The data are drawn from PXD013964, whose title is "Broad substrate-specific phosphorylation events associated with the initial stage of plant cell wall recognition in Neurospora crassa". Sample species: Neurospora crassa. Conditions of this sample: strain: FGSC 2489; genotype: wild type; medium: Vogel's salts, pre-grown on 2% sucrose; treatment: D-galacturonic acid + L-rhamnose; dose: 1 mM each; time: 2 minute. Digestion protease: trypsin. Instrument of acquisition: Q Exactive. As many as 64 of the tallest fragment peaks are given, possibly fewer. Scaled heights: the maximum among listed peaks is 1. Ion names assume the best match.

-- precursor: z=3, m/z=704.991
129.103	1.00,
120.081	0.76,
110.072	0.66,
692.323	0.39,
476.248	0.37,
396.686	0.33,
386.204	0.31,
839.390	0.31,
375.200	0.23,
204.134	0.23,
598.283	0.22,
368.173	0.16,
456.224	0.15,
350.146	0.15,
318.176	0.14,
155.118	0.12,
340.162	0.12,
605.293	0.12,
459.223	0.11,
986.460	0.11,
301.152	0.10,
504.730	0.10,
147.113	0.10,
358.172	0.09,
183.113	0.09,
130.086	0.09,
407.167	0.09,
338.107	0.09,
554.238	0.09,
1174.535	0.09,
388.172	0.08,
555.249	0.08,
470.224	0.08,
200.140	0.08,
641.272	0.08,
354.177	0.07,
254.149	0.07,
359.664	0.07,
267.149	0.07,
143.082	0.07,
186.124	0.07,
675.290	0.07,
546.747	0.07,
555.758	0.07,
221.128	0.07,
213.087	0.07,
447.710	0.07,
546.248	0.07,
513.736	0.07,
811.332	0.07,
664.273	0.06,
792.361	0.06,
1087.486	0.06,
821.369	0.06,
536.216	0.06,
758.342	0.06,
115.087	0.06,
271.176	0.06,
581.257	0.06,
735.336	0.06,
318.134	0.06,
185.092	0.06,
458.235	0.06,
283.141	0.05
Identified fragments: 147.11 -> y1 +K | 204.13 -> y2 +G | 318.18 -> y3 +N | 375.20 -> y4 +G | 476.25 -> y5 +T | 605.29 -> y6 +E | 692.32 -> y7 +S | 839.39 -> y8 +F | 986.46 -> y9 +F | 1174.54 -> y11 +ST | 758.34 -> y14 2+ +HGF | 200.14 -> b2 +KA | 271.18 -> b3 +A | 386.20 -> b4 +D | 598.28 -> b6 +PD | 735.34 -> b7 +H | 368.17 -> b7 2+ | 792.36 -> b8 +G | 396.69 -> b8 2+ | 470.22 -> b9 2+ +F | 513.74 -> b10 2+ +S | 129.10 -> y1-H2O | 130.09 -> y1-NH3 | 186.12 -> y2-H2O | 301.15 -> y3-NH3 | 358.17 -> y4-NH3 | 458.24 -> y5-H2O | 459.22 -> y5-NH3 | 675.29 -> y7-NH3 | 821.37 -> y8-H2O | 183.11 -> b2-NH3 | 254.15 -> b3-NH3 | 185.09 -> b4-NH3 2+ | 581.26 -> b6-NH3 | 359.66 -> b7-NH3 2+ | 388.17 -> b8-NH3 2+ | 504.73 -> b10-H2O 2+ | 555.25 -> b11-H2O 2+ | 115.09 -> int AA-CO | 143.08 -> int AA | 213.09 -> int DP | 350.15 -> int PDH | 407.17 -> int PDHG | 554.24 -> int PDHGF | 641.27 -> int PDHGFS | 110.07 -> Imm-H | 120.08 -> Imm-F
Best hit: KAADPDHGFSTFFSETGNGK (99%)
Molecular formula: C93H133N25O32
Intensity explained: 86%
Source protein: Tubulin alpha-B chain (tba-2, P38669)
Organism: Neurospora crassa
Neutral mass: 2111.951 Da
Stretches of unproven order: K1-A2, P5-D6